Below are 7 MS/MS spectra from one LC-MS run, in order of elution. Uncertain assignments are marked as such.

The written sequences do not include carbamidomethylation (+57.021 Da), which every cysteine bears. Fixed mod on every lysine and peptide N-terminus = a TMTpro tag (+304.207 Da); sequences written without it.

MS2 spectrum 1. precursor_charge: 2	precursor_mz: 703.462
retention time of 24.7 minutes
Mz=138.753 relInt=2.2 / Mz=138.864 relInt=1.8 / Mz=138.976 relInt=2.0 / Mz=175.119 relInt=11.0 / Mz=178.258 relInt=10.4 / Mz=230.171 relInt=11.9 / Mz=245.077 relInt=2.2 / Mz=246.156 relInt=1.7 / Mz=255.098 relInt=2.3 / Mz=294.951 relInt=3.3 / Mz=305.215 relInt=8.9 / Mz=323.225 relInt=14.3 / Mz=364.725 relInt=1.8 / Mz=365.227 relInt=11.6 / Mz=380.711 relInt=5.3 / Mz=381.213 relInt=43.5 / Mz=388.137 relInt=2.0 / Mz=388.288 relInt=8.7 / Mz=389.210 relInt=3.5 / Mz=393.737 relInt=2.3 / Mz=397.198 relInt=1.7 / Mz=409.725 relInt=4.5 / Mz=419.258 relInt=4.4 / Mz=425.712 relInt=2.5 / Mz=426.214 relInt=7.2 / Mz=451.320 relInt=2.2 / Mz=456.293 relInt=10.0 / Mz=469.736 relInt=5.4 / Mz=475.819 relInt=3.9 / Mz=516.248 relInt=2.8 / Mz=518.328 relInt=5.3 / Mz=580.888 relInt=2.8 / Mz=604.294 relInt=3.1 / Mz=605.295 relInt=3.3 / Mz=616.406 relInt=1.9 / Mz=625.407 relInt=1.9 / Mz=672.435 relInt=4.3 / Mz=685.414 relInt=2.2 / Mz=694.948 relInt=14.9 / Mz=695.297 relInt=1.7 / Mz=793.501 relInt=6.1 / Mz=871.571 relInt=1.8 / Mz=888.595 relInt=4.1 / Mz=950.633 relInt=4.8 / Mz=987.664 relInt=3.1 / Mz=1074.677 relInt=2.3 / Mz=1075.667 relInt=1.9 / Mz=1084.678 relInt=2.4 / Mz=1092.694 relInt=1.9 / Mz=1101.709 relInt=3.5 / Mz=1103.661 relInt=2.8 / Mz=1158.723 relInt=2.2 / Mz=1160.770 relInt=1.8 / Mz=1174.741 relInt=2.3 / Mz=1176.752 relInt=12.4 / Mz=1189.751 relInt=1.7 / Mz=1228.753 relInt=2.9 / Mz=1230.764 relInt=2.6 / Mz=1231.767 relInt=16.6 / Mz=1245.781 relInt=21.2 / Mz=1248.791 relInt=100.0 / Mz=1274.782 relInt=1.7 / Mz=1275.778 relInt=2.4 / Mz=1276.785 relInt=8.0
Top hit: no reliable match

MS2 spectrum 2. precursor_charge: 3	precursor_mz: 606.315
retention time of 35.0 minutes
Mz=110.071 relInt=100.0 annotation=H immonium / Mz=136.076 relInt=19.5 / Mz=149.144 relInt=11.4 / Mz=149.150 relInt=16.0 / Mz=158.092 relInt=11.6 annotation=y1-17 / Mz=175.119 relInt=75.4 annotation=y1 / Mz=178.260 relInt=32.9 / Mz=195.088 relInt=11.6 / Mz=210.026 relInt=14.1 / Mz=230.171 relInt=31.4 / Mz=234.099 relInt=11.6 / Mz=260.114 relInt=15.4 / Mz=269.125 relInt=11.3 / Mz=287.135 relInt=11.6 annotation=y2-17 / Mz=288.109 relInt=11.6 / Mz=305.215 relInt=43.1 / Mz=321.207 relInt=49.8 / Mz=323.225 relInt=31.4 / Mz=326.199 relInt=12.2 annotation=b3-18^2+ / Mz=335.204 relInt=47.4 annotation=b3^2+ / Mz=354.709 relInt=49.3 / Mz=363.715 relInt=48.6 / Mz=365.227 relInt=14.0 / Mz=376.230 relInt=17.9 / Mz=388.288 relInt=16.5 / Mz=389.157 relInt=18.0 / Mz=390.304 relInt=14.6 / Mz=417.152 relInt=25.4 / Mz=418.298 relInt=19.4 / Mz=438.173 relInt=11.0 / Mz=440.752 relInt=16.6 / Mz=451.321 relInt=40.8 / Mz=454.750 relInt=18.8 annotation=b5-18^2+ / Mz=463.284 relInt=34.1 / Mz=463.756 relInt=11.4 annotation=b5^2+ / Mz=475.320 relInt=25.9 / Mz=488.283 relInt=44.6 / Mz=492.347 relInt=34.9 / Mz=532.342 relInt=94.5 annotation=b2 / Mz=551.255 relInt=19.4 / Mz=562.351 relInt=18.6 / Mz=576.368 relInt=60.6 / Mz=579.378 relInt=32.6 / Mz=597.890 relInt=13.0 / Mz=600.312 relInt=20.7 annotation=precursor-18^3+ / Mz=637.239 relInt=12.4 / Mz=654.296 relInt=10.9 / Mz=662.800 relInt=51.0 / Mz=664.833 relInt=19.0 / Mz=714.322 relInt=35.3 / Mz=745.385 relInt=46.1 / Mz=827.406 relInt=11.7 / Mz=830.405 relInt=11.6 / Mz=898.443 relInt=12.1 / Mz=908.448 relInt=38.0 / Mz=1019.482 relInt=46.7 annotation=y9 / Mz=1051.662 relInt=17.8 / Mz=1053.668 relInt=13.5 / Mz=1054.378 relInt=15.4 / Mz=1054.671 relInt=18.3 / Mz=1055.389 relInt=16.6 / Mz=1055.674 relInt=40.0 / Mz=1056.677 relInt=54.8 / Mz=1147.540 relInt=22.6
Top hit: RAHEQGDVNTTER
Probability: 25%
Next best: anything else (prob. 75%)

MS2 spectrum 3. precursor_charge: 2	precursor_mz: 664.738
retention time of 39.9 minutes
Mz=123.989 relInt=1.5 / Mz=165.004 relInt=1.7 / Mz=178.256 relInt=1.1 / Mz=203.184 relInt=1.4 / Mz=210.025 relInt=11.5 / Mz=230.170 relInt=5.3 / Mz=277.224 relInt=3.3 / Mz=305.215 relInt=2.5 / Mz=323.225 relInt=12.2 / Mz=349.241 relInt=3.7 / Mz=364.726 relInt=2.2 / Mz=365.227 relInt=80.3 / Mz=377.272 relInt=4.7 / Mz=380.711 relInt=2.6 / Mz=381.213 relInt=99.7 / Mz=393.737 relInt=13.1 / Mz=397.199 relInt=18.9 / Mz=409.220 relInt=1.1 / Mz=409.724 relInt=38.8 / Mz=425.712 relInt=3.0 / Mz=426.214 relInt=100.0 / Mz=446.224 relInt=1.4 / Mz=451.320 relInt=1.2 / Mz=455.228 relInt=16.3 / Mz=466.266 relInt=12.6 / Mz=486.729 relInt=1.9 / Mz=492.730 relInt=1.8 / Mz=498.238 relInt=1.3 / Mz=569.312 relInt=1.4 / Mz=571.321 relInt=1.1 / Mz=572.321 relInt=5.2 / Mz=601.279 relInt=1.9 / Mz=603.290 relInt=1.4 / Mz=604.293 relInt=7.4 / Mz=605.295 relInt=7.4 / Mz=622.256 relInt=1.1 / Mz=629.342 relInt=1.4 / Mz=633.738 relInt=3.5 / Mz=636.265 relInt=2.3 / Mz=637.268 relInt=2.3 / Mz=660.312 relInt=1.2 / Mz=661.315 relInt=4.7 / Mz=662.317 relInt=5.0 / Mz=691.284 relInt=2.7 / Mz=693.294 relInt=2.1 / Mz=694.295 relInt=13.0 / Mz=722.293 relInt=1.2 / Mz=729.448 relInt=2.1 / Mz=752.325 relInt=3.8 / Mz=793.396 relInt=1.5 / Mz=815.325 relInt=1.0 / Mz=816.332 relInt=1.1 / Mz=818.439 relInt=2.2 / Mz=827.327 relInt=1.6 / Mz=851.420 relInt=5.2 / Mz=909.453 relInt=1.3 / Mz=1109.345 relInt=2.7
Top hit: no confident match

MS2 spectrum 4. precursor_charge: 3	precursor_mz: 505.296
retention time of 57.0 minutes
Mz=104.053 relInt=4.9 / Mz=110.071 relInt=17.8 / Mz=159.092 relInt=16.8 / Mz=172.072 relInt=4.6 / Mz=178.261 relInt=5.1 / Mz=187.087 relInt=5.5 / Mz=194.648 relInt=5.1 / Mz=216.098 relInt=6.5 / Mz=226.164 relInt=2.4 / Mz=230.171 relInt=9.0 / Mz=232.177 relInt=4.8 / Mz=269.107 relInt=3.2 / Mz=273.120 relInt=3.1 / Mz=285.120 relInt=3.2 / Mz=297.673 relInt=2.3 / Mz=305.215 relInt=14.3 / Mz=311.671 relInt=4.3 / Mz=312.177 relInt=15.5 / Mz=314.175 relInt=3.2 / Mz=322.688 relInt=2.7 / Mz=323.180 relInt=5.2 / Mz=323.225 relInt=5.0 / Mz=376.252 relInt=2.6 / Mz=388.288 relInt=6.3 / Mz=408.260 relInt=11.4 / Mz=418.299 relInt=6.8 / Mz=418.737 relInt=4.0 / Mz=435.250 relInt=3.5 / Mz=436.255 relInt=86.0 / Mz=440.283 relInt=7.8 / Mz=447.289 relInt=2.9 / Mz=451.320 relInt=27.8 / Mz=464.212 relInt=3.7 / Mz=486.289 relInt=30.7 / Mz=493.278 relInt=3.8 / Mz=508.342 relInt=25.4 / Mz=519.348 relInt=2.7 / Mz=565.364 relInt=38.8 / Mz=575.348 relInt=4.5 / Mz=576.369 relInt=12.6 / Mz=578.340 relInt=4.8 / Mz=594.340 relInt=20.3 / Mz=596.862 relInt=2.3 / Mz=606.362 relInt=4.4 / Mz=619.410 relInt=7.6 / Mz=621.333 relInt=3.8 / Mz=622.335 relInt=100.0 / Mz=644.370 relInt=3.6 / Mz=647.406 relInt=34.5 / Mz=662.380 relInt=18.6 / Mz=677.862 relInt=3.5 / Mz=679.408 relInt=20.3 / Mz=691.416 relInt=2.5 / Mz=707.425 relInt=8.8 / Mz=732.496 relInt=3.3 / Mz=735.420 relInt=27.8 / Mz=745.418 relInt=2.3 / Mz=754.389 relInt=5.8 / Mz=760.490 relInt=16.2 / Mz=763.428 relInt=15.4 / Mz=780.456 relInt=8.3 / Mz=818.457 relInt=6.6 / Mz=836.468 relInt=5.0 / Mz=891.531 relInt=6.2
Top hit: no confident match
Several fragments fit a peptide of similar m/z: MWITNGGK, charge 3, m/z 505.63; its peaks: y1 = 451.320 | y2 = 508.342 | y3 = 565.364 | b2 = 622.335 | y4 = 679.408 | b3 = 735.420 | y5 = 780.456 | b4 = 836.468

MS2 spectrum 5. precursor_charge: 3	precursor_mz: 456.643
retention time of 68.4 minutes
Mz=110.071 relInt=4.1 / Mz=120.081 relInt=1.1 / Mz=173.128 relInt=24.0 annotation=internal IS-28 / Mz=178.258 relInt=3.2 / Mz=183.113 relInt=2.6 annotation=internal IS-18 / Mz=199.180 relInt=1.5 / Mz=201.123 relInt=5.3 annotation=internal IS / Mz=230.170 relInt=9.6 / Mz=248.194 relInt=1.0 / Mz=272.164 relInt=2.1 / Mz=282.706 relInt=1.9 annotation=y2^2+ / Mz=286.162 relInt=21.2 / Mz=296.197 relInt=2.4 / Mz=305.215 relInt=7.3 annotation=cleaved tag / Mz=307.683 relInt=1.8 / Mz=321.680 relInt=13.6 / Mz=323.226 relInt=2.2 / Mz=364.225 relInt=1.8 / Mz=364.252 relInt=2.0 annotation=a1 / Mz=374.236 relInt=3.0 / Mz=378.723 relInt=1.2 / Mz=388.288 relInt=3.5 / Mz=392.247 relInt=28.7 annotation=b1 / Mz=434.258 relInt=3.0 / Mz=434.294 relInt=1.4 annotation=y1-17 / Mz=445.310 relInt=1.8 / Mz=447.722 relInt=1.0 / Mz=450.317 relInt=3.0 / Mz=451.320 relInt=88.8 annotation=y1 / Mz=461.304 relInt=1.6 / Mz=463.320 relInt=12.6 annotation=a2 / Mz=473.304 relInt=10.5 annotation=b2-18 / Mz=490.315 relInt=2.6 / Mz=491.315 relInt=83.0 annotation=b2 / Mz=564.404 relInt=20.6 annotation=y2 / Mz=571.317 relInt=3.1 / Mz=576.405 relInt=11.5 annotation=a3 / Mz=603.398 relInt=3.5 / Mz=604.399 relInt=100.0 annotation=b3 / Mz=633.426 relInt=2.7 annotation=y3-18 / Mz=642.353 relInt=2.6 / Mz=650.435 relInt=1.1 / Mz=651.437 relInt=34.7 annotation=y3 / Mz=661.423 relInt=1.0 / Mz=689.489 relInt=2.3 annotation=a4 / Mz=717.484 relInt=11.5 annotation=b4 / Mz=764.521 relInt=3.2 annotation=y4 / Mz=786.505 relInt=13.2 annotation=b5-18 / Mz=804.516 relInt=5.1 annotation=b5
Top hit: SVLISLK
Probability: 90%
Next best: none found
Intensity explained: 83% | Stretches of unproven order: none

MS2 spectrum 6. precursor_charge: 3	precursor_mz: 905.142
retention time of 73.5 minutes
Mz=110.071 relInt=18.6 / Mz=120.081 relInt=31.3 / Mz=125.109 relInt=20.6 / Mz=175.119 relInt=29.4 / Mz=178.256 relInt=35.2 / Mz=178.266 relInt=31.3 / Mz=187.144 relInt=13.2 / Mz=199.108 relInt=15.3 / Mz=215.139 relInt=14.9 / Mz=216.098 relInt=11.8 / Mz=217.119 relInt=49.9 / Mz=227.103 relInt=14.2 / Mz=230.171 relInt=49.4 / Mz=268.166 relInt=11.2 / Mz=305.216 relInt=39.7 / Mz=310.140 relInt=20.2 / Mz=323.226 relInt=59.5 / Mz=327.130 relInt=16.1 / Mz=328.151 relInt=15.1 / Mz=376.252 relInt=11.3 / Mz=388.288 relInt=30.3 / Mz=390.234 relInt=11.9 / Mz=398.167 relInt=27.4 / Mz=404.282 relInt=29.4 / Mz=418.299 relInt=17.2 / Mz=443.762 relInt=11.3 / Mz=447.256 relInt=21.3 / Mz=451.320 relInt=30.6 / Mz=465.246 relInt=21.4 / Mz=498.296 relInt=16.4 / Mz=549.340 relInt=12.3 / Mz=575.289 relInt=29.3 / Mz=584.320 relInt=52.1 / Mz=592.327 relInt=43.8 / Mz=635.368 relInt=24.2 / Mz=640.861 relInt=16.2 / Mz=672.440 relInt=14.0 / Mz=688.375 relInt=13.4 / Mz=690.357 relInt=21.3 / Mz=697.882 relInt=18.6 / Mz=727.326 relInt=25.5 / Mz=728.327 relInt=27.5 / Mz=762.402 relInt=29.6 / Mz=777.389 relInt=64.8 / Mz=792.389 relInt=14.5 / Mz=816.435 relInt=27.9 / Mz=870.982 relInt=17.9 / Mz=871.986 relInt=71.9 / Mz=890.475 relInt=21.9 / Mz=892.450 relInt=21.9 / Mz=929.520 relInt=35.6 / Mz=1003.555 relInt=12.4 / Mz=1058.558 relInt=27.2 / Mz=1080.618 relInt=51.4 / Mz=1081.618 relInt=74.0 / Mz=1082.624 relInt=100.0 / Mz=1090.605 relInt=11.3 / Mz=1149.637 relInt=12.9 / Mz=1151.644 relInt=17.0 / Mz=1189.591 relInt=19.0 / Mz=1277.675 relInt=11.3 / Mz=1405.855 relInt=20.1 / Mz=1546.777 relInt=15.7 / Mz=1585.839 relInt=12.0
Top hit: none found

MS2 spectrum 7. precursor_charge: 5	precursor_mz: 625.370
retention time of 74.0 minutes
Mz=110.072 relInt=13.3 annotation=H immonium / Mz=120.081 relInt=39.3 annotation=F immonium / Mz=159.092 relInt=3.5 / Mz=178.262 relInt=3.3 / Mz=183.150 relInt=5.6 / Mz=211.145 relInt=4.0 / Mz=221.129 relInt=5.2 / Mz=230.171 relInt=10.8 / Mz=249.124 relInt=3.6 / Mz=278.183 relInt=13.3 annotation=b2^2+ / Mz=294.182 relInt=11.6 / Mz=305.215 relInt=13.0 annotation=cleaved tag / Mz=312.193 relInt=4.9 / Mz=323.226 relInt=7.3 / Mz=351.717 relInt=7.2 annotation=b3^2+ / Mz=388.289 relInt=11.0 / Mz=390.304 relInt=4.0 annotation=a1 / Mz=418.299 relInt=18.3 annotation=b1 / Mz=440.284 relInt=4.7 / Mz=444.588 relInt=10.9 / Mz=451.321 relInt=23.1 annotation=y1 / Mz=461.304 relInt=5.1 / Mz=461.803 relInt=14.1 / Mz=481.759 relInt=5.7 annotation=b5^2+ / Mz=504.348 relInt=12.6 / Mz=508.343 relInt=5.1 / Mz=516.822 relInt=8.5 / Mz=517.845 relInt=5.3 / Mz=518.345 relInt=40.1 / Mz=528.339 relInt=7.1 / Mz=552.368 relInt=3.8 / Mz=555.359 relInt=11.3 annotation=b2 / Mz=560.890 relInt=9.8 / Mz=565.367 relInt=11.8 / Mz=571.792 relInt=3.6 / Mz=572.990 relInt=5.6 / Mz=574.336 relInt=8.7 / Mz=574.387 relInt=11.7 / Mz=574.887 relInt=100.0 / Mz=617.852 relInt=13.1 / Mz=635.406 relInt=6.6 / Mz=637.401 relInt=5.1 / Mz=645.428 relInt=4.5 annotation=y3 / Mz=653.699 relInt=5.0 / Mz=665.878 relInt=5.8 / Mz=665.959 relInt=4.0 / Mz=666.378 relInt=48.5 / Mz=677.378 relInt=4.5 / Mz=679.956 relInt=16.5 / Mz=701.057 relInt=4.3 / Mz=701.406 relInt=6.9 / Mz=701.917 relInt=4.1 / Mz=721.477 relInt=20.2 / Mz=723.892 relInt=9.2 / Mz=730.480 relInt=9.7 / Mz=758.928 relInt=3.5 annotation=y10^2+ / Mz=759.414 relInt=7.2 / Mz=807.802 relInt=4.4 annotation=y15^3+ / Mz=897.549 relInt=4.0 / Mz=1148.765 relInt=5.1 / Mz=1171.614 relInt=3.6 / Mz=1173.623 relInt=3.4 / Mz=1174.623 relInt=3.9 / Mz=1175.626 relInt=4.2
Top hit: LHFMEVKIDFVPRQEPPK
Probability: 65%
Next best: anything else (prob. 35%)

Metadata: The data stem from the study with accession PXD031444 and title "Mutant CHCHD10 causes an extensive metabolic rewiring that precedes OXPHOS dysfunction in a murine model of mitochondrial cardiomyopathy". The sample derives from Mus musculus. Protease: trypsin. Acquisition details: instrument Orbitrap Fusion Lumos, fragmentation HCD.